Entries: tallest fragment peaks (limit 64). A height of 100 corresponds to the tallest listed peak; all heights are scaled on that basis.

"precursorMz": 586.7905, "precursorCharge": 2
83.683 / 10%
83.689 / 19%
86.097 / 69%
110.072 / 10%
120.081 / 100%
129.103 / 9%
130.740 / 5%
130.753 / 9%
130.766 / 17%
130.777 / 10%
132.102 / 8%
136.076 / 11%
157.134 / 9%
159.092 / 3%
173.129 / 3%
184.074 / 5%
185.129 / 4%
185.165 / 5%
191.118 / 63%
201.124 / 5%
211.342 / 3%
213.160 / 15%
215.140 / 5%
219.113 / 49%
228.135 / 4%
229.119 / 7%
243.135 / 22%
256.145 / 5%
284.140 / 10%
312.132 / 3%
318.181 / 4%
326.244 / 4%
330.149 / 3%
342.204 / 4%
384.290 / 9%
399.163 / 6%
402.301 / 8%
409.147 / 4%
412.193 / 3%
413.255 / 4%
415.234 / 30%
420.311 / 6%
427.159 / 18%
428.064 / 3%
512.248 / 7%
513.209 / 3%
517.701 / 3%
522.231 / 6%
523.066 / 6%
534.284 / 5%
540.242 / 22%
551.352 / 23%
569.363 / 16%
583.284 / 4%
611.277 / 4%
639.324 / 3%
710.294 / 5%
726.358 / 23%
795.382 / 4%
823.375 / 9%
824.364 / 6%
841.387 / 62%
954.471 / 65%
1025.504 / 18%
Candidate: FAIDSSHPWL, 0.99
Modifications: none | Calculated mass: 1171.5662 Da | Explained intensity: 65% | Bonds covered: 8 of 9 | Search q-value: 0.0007 | Protein: N-alpha-acetyltransferase 15, NatA auxiliary subunit (NAA15, Q9BXJ9) | Protein positions: 699-708 | Species: Homo sapiens | Observed mass: 1171.566 Da | Order taken from the database: S6-H7
Labelled peaks: [(86.10, "Imm-L/I"), (110.07, "Imm-H"), (120.08, "Imm-F"), (132.10, "y1"), (157.13, "AI-28 internal"), (159.09, "Imm-W"), (185.13, "AI internal"), (191.12, "a2"), (201.12, "ID-28 internal"), (219.11, "b2"), (229.12, "ID internal"), (256.15, "PW-28 internal"), (284.14, "PW internal"), (312.13, "SSH internal"), (318.18, "y2"), (412.19, "y7-18^2+"), (415.23, "y3"), (427.16, "DSSH internal"), (534.28, "y4-18"), (639.32, "y5"), (726.36, "y6"), (823.38, "y7-18"), (841.39, "y7"), (954.47, "y8"), (1025.50, "y9")]

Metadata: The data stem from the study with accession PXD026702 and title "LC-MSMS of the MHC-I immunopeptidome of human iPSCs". Source species: Homo sapiens. Protease: none. The mass spectrometer was Q Exactive HF.